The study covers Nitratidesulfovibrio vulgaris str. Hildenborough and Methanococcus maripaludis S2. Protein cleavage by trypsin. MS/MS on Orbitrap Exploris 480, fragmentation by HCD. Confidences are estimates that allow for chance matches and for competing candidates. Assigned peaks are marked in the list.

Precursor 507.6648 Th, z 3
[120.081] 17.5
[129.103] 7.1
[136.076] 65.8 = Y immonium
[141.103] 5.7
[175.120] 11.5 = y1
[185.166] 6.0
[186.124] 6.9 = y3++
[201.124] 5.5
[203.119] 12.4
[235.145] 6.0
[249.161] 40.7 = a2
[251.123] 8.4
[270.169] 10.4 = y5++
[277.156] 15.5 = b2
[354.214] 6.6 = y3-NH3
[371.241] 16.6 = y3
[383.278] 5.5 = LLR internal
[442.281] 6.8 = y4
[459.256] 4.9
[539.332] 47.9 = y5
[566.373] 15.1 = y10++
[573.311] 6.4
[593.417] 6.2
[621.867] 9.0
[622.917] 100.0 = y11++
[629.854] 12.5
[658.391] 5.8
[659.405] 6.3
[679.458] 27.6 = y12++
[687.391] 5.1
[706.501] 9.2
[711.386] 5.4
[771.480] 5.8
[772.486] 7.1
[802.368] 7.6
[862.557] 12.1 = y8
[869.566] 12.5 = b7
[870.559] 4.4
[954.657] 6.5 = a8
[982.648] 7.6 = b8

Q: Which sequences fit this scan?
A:
1) YLLLRPLLPAPVR, 0.99

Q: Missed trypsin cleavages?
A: Missed cleavages: none.

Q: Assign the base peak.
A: m/z 622.917 represents y11++, namely the last 11 residues (LLRPLLPAPVR), charge 2+.

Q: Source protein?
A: P-type Zn(2+) transporter (DVU_3332, Q725U3, Nitratidesulfovibrio vulgaris), residues 9 to 21.